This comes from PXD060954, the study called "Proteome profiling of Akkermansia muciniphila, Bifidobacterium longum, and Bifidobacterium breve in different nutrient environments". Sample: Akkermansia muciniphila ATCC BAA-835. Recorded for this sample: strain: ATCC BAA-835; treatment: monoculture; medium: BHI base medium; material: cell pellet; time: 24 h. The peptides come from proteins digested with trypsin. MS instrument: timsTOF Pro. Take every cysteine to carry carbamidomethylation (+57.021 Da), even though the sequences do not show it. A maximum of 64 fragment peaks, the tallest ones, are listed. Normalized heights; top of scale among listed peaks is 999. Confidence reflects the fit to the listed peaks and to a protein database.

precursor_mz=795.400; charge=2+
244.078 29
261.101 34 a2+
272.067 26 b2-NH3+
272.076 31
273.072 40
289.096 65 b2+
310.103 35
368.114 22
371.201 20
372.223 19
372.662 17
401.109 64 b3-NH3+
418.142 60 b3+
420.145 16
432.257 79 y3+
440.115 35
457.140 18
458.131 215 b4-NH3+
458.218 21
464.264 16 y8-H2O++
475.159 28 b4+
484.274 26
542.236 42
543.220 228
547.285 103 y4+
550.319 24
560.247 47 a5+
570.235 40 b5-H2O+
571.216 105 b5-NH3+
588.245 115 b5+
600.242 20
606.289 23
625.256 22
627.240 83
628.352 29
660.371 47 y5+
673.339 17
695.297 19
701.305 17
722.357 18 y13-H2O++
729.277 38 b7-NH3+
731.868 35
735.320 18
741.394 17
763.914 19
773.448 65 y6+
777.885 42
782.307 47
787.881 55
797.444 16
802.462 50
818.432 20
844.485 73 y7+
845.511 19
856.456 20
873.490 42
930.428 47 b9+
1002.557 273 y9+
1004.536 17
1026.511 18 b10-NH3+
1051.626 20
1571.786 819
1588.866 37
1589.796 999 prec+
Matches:
- QCEGIGTALLDWVK [0.99]
Molecular formula: C70H112N18O22S | Calculated mass: 1588.7919 Da | Organism: Akkermansia muciniphila | Neutral mass: 1588.785 Da